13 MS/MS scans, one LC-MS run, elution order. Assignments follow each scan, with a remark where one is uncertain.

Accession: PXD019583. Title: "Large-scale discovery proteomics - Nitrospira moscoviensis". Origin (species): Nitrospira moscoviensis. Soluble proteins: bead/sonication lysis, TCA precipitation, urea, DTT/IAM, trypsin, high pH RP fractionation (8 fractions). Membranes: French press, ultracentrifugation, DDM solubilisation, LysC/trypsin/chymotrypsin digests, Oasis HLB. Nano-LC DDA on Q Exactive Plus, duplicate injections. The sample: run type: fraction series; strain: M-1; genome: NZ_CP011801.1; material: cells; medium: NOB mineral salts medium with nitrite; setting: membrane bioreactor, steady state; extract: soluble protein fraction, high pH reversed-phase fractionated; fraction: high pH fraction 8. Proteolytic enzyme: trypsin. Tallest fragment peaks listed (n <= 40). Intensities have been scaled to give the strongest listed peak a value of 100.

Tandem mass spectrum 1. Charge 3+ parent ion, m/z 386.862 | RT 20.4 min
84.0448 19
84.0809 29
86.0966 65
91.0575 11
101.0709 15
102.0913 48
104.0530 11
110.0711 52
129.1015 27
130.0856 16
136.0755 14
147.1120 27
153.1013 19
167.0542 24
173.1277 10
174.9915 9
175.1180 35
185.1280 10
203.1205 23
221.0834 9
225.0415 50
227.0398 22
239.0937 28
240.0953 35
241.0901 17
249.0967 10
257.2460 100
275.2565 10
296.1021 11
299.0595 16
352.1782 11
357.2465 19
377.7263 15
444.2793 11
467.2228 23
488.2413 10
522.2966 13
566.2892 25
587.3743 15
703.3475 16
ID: PMVQHVYER (0.65)
Interpreted peaks:
m/z 84.0448: Imm-E-18
m/z 101.0709: Imm-Q
m/z 104.0530: Imm-M
m/z 110.0711: Imm-H
m/z 136.0755: Imm-Y
m/z 175.1180: y1
m/z 352.1782: y5(2+)
m/z 467.2228: y3
m/z 566.2892: y4
m/z 703.3475: y5

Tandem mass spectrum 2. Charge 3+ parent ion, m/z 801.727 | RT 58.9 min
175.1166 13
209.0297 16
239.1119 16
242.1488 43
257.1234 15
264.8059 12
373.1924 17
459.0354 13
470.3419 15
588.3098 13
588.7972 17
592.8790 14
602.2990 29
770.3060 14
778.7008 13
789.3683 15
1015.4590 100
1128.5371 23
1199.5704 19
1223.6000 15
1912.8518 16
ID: LQMVHDLQTHALPEGGEELER with an M+1 precursor (0.90)
Interpreted peaks:
m/z 175.1166: y1
m/z 239.1119: internal-TH
m/z 242.1488: b2
m/z 373.1924: b3
m/z 602.2990: b10(2+)
m/z 789.3683: y7
m/z 1015.4590: y9
m/z 1128.5371: y10
m/z 1199.5704: y11

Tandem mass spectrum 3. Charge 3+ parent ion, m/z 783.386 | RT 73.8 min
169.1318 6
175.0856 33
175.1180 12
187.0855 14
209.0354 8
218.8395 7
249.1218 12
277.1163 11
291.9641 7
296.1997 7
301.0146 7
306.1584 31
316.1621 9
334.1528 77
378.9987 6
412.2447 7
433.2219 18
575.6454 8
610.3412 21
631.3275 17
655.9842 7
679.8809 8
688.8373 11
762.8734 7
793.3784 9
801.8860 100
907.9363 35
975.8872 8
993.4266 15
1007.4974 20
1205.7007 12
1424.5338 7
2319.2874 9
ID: FWVVPDPEDRPWPDQAHVR with an M+2 precursor (0.99)
Interpreted peaks:
m/z 175.1180: y1
m/z 306.1584: a2
m/z 334.1528: b2
m/z 433.2219: b3
m/z 610.3412: y5
m/z 631.3275: y10(2+)
m/z 688.8373: y11(2+)
m/z 762.8734: b12(2+)
m/z 793.3784: y13-17(2+)
m/z 801.8860: y13(2+)
m/z 907.9363: y15(2+)

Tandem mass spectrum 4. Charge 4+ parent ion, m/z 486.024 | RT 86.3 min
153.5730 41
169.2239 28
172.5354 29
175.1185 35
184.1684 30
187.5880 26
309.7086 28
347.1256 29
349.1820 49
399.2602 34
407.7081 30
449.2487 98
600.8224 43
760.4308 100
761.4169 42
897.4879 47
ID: LAITPMIGFVHGQLLSSR with an M+1 precursor (0.90)
Interpreted peaks:
m/z 175.1185: y1
m/z 349.1820: y3
m/z 399.2602: b4
m/z 449.2487: y8(2+)
m/z 600.8224: y11(2+)
m/z 760.4308: y7
m/z 897.4879: y8

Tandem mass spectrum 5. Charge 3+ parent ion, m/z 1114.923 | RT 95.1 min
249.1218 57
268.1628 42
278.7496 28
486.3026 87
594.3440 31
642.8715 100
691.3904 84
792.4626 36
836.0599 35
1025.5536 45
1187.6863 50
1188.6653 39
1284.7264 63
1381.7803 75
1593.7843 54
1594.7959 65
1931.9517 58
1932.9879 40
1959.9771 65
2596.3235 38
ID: FTSQTGGSVANERPFPIGLPPPGQLFVTANLK with an M+2 precursor (0.55)
Interpreted peaks:
m/z 249.1218: b2
m/z 268.1628: internal-PIG
m/z 594.3440: y11(2+)
m/z 642.8715: y12(2+)
m/z 691.3904: y13(2+)
m/z 792.4626: y7
m/z 1187.6863: y11
m/z 1284.7264: y12
m/z 1381.7803: y13
m/z 1959.9771: b19

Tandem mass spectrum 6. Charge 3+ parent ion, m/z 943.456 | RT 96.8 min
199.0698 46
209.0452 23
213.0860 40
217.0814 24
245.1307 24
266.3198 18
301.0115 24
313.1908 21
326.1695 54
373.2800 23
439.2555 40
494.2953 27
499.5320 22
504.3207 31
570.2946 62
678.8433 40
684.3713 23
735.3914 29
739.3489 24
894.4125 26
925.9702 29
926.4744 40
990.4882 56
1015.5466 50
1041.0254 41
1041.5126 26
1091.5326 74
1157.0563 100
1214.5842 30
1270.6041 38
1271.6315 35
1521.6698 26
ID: DTAGGIMTTEFFSLPEDATAQEAIRR with an M+1 precursor (0.90)
Interpreted peaks:
m/z 199.0698: b2-18
m/z 217.0814: b2
m/z 245.1307: internal-IM
m/z 678.8433: y12(2+)
m/z 735.3914: y13(2+)
m/z 925.9702: y16(2+)
m/z 926.4744: y16(2+)+i
m/z 990.4882: y17(2+)
m/z 1015.5466: y9
m/z 1041.0254: y18(2+)
m/z 1091.5326: y19(2+)
m/z 1157.0563: y20(2+)
m/z 1270.6041: y23(2+)

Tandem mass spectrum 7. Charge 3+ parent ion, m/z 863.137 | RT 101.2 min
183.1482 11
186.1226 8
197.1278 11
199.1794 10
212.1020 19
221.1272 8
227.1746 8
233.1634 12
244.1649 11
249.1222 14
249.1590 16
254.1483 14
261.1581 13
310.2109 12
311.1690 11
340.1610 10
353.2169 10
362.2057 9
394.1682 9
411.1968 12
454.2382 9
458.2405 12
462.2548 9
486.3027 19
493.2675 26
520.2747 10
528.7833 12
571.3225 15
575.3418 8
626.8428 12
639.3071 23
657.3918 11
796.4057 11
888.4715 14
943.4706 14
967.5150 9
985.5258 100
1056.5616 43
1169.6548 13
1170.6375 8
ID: WNGKPNVFLITFLAPGANALDTVK with an M+1 precursor (0.90)
Interpreted peaks:
m/z 186.1226: internal-GK
m/z 199.1794: internal-LI-28
m/z 212.1020: internal-PN
m/z 221.1272: internal-TF-28
m/z 227.1746: internal-LI
m/z 233.1634: internal-FL-28
m/z 249.1222: internal-TF
m/z 261.1581: internal-FL
m/z 311.1690: internal-PNV
m/z 340.1610: internal-PGAN
m/z 362.2057: internal-ITF
m/z 411.1968: internal-PGANA
m/z 458.2405: internal-PNVF
m/z 462.2548: y4
m/z 493.2675: y10(2+)
m/z 520.2747: b9-17(2+)
m/z 528.7833: b9(2+)
m/z 571.3225: internal-PNVFL
m/z 575.3418: y5
m/z 626.8428: b11-18(2+)
m/z 796.4057: b7
m/z 888.4715: y9
m/z 943.4706: b8
m/z 967.5150: y10-18
m/z 985.5258: y10
m/z 1056.5616: b9
m/z 1169.6548: b10

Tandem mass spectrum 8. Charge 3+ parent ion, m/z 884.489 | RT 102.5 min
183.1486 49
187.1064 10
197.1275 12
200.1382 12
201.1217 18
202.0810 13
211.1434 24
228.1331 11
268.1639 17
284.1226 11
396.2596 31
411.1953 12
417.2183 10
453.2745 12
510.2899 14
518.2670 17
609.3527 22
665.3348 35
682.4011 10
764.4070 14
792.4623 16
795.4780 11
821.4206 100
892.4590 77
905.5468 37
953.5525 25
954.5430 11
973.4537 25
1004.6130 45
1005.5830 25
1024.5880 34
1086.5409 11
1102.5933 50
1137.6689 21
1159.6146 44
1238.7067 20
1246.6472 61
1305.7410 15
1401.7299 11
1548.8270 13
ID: KPGIPDLALVVSDVSGPIAGVFTQNR with an M+1 precursor (0.99)
Interpreted peaks:
m/z 183.1486: internal-IP-28
m/z 187.1064: internal-VS
m/z 211.1434: internal-IP
m/z 228.1331: internal-AGV
m/z 268.1639: internal-PGI
m/z 396.2596: b4
m/z 417.2183: y3
m/z 453.2745: b9(2+)
m/z 510.2899: internal-PDLAL
m/z 518.2670: y4
m/z 665.3348: y5
m/z 764.4070: y6
m/z 792.4623: b8
m/z 821.4206: y7
m/z 892.4590: y8
m/z 905.5468: b9
m/z 1004.6130: b10
m/z 1102.5933: y10
m/z 1159.6146: y11
m/z 1246.6472: y12
m/z 1305.7410: b13

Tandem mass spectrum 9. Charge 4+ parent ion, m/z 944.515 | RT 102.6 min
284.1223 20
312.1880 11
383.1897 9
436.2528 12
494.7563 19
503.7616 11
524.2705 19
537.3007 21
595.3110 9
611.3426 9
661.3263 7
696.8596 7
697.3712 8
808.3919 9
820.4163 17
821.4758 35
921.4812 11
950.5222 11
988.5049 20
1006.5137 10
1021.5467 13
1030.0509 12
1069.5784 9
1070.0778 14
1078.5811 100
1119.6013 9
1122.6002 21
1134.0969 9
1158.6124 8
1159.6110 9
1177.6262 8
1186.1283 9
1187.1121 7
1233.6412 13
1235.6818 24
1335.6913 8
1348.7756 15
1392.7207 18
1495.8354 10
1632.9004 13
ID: GIPQPITPADVSLLSQPPLTDHFILTAEPLWLHR with an M+2 precursor (0.90)
Interpreted peaks:
m/z 284.1223: internal-PAD
m/z 312.1880: internal-PIT
m/z 383.1897: internal-PADV
m/z 436.2528: internal-IPQP
m/z 524.2705: internal-PPLTD
m/z 537.3007: internal-PQPIT
m/z 595.3110: internal-PITPAD
m/z 611.3426: y4
m/z 661.3263: internal-PPLTDH
m/z 821.4758: y6
m/z 950.5222: y7
m/z 1021.5467: y8
m/z 1030.0509: y17(2+)
m/z 1069.5784: y18-18(2+)
m/z 1070.0778: y18-17(2+)
m/z 1078.5811: y18(2+)
m/z 1122.6002: y9
m/z 1134.0969: y19-17(2+)
m/z 1158.6124: b12-18
m/z 1159.6110: b12-17
m/z 1177.6262: y20-17(2+)
m/z 1186.1283: y20(2+)
m/z 1235.6818: y10
m/z 1348.7756: y11
m/z 1495.8354: y12
m/z 1632.9004: y13

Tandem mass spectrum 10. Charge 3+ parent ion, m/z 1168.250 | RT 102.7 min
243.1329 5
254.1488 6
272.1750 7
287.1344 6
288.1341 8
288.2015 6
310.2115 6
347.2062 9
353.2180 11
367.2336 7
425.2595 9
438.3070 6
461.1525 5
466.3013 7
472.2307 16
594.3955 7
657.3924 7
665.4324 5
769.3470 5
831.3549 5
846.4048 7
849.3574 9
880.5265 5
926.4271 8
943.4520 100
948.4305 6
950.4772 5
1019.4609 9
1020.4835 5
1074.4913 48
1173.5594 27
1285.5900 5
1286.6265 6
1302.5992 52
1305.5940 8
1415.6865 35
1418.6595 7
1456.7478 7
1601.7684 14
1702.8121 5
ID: AVGFTDEDLAKPIVGVANTWIEVMPC[Carbamidomethyl]NFHLR with an M+3 precursor (0.75); AVGFTDEDLAKPIVGVAN[Deamidated]TWIEVMPC[Carbamidomethyl]NFHLR with an M+2 precursor (0.15)
The 1 Da shift has two readings: isotope or deamidation.
Interpreted peaks for the leading candidate:
m/z 243.1329: internal-IE
m/z 287.1344: internal-ANT
m/z 288.1341: internal-TW
m/z 288.2015: y2
m/z 310.2115: internal-PIV
m/z 367.2336: internal-PIVG
m/z 425.2595: y3
m/z 438.3070: internal-KPIV
m/z 461.1525: internal-TDED
m/z 466.3013: internal-PIVGV
m/z 472.2307: y7(2+)
m/z 846.4048: y6
m/z 926.4271: y7-17
m/z 943.4520: y7
m/z 948.4305: b9
m/z 1019.4609: b10
m/z 1074.4913: y8
m/z 1173.5594: y9
m/z 1302.5992: y10
m/z 1415.6865: y11
m/z 1456.7478: b14
m/z 1601.7684: y12
m/z 1702.8121: y13

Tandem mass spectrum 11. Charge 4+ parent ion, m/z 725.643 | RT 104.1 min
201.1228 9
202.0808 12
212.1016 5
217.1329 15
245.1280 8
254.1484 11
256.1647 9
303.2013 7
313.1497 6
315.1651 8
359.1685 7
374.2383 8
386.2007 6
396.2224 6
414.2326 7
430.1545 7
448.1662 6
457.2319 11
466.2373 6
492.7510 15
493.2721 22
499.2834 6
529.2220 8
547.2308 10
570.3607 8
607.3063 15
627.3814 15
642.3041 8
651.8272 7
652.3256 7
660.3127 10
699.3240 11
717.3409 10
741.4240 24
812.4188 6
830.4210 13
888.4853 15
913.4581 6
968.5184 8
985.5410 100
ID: TGSSDVIGITAASAALAISNIPFNGPVAGVK with an M+1 precursor (0.90)
Interpreted peaks:
m/z 201.1228: internal-IS
m/z 202.0808: internal-SN
m/z 217.1329: internal-PF-28
m/z 245.1280: internal-PF
m/z 254.1484: internal-GPV
m/z 256.1647: internal-AAL
m/z 303.2013: y3
m/z 315.1651: internal-ISN
m/z 359.1685: internal-PFN
m/z 374.2383: y4
m/z 386.2007: internal-AISN
m/z 430.1545: b5-18
m/z 448.1662: b5
m/z 493.2721: y10(2+)
m/z 529.2220: b6-18
m/z 547.2308: b6
m/z 570.3607: y6
m/z 627.3814: y7
m/z 642.3041: b7-18
m/z 660.3127: b7
m/z 699.3240: b8-18
m/z 717.3409: b8
m/z 741.4240: y8
m/z 812.4188: b9-18
m/z 830.4210: b9
m/z 888.4853: y9
m/z 913.4581: b10-18
m/z 968.5184: y10-17
m/z 985.5410: y10

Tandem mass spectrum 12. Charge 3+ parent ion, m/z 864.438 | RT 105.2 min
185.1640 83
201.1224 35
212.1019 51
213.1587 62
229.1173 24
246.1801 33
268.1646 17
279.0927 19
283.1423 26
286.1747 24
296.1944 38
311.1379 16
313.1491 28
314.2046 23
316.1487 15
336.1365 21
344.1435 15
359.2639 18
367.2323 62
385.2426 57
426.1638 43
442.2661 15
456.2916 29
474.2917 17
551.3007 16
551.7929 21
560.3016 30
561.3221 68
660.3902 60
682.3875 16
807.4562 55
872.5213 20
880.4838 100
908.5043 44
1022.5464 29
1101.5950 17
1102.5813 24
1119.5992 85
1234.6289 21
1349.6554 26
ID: VITAIGM[Oxidation]FYDLDDPNTFVSDIVK with an M+2 precursor (0.90)
Interpreted peaks:
m/z 185.1640: a2
m/z 201.1224: internal-DL-28
m/z 212.1019: internal-PN
m/z 213.1587: b2
m/z 229.1173: internal-DL
m/z 246.1801: y2
m/z 268.1646: internal-ITA-18
m/z 283.1423: internal-FY-28
m/z 286.1747: internal-ITA
m/z 296.1944: b3-18
m/z 311.1379: internal-FY
m/z 313.1491: internal-PNT
m/z 314.2046: b3
m/z 316.1487: internal-SDI
m/z 344.1435: internal-DLD
m/z 359.2639: y3
m/z 367.2323: b4-18
m/z 385.2426: b4
m/z 426.1638: internal-FYD
m/z 474.2917: y4
m/z 551.3007: y10-18(2+)
m/z 551.7929: y10-17(2+)
m/z 560.3016: y10(2+)
m/z 561.3221: y5
m/z 660.3902: y6
m/z 807.4562: y7
m/z 908.5043: y8
m/z 1022.5464: y9
m/z 1101.5950: y10-18
m/z 1102.5813: y10-17
m/z 1119.5992: y10
m/z 1234.6289: y11
m/z 1349.6554: y12

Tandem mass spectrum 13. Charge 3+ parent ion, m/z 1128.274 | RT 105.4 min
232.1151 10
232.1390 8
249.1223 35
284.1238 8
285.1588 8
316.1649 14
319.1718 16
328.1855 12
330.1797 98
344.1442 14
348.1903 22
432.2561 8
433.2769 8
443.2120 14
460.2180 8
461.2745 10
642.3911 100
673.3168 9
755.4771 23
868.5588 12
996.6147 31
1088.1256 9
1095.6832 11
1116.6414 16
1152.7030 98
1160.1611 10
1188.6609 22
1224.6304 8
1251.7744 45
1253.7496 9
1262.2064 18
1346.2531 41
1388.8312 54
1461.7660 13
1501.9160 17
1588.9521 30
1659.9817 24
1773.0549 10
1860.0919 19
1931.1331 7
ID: FTVLDDPAFGSGPFASLASLHVGVQLLPLLSGR with an M+1 precursor (0.99)
Interpreted peaks:
m/z 232.1390: y2
m/z 249.1223: b2
m/z 284.1238: internal-DPA
m/z 316.1649: internal-PAF
m/z 319.1718: y3
m/z 328.1855: internal-VLD
m/z 330.1797: b3-18
m/z 344.1442: internal-LDD
m/z 348.1903: b3
m/z 432.2561: y4
m/z 433.2769: a4
m/z 443.2120: internal-VLDD
m/z 460.2180: internal-PAFGS
m/z 461.2745: b4
m/z 642.3911: y6
m/z 673.3168: b6-18
m/z 755.4771: y7
m/z 868.5588: y8
m/z 996.6147: y9
m/z 1088.1256: y21(2+)
m/z 1095.6832: y10
m/z 1116.6414: y22(2+)
m/z 1152.7030: y11
m/z 1160.1611: y23(2+)
m/z 1188.6609: y24(2+)
m/z 1251.7744: y12
m/z 1262.2064: y25(2+)
m/z 1346.2531: y27(2+)
m/z 1388.8312: y13
m/z 1501.9160: y14
m/z 1588.9521: y15
m/z 1659.9817: y16
m/z 1773.0549: y17
m/z 1860.0919: y18
m/z 1931.1331: y19